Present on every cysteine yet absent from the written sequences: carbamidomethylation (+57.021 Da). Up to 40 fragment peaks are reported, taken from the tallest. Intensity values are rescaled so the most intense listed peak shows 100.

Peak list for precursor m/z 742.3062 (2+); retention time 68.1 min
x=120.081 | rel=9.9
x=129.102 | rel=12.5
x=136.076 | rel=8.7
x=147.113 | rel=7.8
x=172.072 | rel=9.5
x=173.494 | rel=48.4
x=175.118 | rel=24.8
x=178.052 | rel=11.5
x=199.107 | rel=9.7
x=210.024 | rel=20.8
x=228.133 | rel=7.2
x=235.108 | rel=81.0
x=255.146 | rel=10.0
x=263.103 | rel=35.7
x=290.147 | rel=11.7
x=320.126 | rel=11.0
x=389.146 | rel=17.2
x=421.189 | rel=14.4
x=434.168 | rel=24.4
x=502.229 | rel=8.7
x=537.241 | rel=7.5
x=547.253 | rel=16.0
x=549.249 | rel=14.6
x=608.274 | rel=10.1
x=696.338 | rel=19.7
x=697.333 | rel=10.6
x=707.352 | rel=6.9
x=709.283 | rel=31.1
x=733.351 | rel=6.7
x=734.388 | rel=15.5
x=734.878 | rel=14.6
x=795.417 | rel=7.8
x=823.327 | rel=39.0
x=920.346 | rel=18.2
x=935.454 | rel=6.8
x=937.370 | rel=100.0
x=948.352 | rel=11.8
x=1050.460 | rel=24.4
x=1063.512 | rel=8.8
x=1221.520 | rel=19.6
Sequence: DFGNINNCQMDR (prob. 99%)
Elemental formula: C58H90N20O22S2
Precursor error: -0.1 ppm
Intensity explained: 63%
Protein: Solute carrier family 15 member 3 (Slc15a3, Q8BPX9)
Neutral mass: 1482.598 Da
Order not fixed by the main ion series: D1-F2
Fragment assignments: 120.081: imm F, 172.072: internal GN, 175.118: y1, 235.108: a2, 263.103: b2, 290.147: y2, 320.126: b3, 421.189: y3, 434.168: b4, 547.253: b5, 549.249: y4, 709.283: y5, 823.327: y6, 920.346: y7-17, 937.370: y7, 1050.460: y8, 1221.520: y10

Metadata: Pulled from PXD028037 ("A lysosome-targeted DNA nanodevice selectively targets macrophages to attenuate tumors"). Sample species: Mus musculus. Protein cleavage by trypsin. Note that the data were acquired on Orbitrap Fusion Lumos with HCD fragmentation.